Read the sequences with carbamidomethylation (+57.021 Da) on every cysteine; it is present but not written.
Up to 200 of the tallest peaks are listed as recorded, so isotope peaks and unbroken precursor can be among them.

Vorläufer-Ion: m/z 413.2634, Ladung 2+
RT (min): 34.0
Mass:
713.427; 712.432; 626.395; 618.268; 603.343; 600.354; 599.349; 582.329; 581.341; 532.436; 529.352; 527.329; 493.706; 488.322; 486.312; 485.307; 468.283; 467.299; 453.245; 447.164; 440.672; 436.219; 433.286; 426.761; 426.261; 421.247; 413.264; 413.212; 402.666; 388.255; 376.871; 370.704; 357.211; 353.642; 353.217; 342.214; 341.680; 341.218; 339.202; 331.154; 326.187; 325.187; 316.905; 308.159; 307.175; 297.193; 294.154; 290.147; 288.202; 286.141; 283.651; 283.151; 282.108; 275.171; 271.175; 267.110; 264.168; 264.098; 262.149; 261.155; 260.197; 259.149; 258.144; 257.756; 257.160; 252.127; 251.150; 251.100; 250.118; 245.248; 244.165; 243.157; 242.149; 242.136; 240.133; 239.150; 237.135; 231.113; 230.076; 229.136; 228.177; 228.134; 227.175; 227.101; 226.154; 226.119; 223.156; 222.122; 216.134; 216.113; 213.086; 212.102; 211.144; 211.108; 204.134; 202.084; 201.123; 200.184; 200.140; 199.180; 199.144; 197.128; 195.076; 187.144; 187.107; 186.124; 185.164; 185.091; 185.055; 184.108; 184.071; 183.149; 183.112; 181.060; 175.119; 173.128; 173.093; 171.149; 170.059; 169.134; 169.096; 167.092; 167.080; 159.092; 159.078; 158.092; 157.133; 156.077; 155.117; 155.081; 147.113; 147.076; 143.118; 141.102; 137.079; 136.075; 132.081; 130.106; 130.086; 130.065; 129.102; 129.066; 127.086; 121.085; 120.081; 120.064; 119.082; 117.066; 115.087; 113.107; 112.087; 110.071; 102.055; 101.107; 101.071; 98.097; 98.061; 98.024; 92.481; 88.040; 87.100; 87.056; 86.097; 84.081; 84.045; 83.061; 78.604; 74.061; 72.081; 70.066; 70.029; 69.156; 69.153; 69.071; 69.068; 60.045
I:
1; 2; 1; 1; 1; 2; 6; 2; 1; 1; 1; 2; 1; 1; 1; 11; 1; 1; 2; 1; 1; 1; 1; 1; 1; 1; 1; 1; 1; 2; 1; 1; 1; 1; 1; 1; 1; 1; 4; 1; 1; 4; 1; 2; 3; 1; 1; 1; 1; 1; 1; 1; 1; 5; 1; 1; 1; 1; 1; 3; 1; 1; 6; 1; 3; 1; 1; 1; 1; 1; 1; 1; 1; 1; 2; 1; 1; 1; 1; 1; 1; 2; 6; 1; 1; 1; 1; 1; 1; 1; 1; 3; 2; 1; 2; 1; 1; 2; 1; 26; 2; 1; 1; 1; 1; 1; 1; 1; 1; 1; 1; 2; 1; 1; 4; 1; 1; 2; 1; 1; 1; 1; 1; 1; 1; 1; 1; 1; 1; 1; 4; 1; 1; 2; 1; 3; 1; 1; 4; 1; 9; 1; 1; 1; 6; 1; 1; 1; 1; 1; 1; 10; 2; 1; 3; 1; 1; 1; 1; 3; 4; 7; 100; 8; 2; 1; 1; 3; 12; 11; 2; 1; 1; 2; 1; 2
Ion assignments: 70.066: Imm-P, 84.045: Imm-Q-NH3, 84.081: Imm-K-NH3, 86.097: Imm-L/I, 87.056: Imm-N, 87.100: Imm-L/I isotope, 101.071: Imm-Q, 101.107: Imm-K, 129.102: y_1-H2O, 130.086: y_1-NH3, 130.106: y_1-H2O isotope, 147.113: y_1, 183.149: PL-CO internal, 184.108: NP-CO internal, 199.180: a_2, 200.140: LN-CO internal, 200.184: a_2 isotope, 211.144: PL internal, 212.102: NP internal, 227.175: b_2, 228.134: LN internal, 228.177: b_2 isotope, 229.136: LN internal isotope, 242.149: LQ internal, 243.157: y_4++, 257.160: y_2-H2O, 258.144: y_2-NH3, 259.149: y_2-NH3 isotope, 275.171: y_2, 325.187: LNP internal, 326.187: LNP internal isotope, 339.202: PLQ internal, 341.218: b_3, 388.255: y_3, 413.264: precursor++, 421.247: b_4-NH3, 453.245: NPLQ internal, 467.299: y_4-H2O, 468.283: y_4-NH3, 485.307: y_4, 486.312: y_4 isotope, 599.349: y_5, 600.354: y_5 isotope, 712.432: y_6
Match: LLNPLQK 99%
Mods: none | Error: +0.3 ppm | Matched intensity: 68% | Backbone bonds with an ion: 6 of 6 | Source protein: Transmembrane 9 superfamily member (RabX1, B7G0A0) | Protein's organism: Phaeodactylum tricornutum | Precursor neutral mass: 824.512 Da

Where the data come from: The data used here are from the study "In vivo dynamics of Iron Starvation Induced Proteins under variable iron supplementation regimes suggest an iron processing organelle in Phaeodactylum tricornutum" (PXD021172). organism=Phaeodactylum tricornutum. Proteolytic enzyme: trypsin. Mass spectrometer used: Q Exactive Plus.